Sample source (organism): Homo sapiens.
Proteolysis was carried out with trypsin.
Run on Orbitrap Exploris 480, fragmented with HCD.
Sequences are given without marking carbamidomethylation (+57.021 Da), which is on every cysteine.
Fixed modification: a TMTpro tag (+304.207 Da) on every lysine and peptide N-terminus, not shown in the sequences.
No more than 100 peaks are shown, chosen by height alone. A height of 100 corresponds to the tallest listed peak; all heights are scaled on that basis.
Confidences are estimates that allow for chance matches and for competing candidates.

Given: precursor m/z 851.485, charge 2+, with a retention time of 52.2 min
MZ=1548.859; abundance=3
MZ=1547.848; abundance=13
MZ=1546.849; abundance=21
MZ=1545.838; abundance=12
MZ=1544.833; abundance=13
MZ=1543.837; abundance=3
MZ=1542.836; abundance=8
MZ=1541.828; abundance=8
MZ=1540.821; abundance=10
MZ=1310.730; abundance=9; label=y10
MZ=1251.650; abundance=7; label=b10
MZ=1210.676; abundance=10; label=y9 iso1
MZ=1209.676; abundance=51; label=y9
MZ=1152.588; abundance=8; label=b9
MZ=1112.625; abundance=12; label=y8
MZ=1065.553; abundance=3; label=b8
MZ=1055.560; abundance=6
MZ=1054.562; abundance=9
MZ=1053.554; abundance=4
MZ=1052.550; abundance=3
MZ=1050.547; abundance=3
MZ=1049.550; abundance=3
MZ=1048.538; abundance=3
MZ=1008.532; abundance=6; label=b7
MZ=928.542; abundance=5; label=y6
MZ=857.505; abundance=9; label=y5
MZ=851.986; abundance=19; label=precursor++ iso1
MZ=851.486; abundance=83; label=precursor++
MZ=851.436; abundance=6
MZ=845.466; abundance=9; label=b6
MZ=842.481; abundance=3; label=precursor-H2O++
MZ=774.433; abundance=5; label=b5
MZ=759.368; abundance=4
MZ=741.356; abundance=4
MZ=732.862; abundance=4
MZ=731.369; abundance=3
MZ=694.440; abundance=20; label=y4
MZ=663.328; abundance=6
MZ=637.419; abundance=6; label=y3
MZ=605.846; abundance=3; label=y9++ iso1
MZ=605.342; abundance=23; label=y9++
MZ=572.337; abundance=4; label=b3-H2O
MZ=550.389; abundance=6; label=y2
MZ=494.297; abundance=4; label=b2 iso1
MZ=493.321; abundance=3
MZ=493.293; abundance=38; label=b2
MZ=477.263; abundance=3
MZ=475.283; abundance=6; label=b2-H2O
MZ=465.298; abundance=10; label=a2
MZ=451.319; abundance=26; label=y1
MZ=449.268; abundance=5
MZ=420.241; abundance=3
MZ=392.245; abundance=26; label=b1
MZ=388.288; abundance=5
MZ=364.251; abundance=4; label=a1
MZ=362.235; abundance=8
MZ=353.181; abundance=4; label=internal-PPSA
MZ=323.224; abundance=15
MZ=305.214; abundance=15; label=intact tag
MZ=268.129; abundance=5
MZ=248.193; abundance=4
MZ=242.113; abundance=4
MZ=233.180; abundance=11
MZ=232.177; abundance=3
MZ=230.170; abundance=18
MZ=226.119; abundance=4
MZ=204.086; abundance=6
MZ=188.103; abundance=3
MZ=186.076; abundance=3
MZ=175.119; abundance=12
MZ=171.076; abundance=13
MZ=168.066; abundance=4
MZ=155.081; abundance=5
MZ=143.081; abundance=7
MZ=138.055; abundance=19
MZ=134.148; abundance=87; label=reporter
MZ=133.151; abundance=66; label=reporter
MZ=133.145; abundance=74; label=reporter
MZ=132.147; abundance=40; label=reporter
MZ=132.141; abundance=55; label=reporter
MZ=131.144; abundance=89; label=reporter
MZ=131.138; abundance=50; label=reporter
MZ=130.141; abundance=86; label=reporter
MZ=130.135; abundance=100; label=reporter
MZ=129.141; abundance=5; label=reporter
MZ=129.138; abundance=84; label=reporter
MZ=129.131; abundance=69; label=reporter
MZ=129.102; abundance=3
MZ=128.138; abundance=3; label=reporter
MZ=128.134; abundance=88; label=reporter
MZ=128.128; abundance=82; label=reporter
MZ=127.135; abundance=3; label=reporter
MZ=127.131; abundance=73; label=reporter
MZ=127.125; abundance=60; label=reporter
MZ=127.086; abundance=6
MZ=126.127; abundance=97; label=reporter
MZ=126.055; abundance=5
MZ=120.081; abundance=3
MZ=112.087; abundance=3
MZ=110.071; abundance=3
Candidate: STPPSAYGSVK (confidence 0.99)
Share of listed intensity explained: 83% | Backbone bonds with an ion: 9 of 10 | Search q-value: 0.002 | Neutral mass: 1700.955 Da | Residues whose order the peaks leave open: P4-S5